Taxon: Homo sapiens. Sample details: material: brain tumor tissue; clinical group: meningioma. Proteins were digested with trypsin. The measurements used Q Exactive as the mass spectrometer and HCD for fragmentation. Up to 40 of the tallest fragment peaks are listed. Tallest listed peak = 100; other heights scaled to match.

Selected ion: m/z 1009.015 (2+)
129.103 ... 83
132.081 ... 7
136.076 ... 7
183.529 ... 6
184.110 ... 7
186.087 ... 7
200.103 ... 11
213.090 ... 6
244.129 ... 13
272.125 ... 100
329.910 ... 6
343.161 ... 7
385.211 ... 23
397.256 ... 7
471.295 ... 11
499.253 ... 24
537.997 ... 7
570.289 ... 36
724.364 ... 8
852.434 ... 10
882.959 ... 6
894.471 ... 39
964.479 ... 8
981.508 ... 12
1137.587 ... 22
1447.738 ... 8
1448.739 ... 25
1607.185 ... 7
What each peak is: 129.103 is a1, 186.087 is int NA, 213.090 is int PD, 244.129 is a2, 272.125 is b2, 343.161 is int DIN, 385.211 is b3, 397.256 is y3, 499.253 is b4, 570.289 is b5, 724.364 is y13^2, 852.434 is y7, 1447.738 is y13
Candidate: (+57.02)-VDINAPDVGVQGPDWHLK
ID confidence: 40%